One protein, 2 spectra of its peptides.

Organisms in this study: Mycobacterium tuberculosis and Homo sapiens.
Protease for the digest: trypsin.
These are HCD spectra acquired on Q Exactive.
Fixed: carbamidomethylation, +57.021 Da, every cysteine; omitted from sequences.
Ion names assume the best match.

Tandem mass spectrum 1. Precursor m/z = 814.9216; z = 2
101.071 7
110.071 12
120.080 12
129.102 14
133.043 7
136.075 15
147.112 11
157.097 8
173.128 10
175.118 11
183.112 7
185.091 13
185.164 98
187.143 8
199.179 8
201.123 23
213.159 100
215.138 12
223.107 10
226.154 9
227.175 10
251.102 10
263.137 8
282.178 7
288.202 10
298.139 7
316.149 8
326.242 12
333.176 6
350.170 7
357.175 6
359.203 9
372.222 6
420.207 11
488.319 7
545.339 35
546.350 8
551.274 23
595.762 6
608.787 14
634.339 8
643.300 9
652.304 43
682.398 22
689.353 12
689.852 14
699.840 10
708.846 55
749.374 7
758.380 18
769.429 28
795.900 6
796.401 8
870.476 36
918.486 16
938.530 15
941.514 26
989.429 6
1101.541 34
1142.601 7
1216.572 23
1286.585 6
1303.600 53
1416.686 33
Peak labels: 110.071 H immonium, 133.043 C(cam) immonium, 173.128 internal-LS-CO, 183.112 internal-LS-H2O, 185.164 a2, 201.123 internal-LS, 213.159 b2, 288.202 y2, 298.139 internal-LSD-H2O, 316.149 internal-LSD, 326.242 b3, 488.319 y4, 545.339 y5, 551.274 y10 2+, 608.787 y11 2+, 643.300 y12-H2O 2+, 652.304 y12 2+, 682.398 y6, 699.840 y13-H2O 2+, 708.846 y13 2+, 749.374 b14 2+, 758.380 y14 2+, 769.429 y7, 870.476 y8, 941.514 y9, 1101.541 y10, 1216.572 y11, 1286.585 y12-NH3, 1303.600 y12, 1416.686 y13
Top hit: LVLSDCATSHGSLRI, 99%

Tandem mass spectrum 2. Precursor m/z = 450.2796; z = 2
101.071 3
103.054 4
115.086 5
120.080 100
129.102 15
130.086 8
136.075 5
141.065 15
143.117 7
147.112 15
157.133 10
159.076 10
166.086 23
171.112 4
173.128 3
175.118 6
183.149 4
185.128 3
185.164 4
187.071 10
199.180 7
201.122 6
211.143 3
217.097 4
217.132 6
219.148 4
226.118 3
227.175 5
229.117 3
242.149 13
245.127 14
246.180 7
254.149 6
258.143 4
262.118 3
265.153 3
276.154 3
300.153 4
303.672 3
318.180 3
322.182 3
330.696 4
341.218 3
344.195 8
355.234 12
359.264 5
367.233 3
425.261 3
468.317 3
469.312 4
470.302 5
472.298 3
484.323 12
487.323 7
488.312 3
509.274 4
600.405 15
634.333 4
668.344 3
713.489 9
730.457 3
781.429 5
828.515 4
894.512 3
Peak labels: 101.071 Q immonium, 129.102 y1-H2O, 130.086 y1-NH3, 147.112 y1, 159.076 a2, 187.071 b2, 246.180 y2, 300.153 b3, 341.218 internal-QLV, 355.234 internal-LLQ, 359.264 y3, 468.317 internal-LLQL, 469.312 y4-H2O, 487.323 y4, 600.405 y5, 713.489 y6, 828.515 y7
Top hit: ADLLQLVK, 99%

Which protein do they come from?
BPI fold-containing family B member 1 (BPIFB1, Q8TDL5, Homo sapiens).

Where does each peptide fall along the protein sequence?
LVLSDCATSHGSLRI (153-167), ADLLQLVK (213-220).

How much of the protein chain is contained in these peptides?
23 of 484 residues (5%).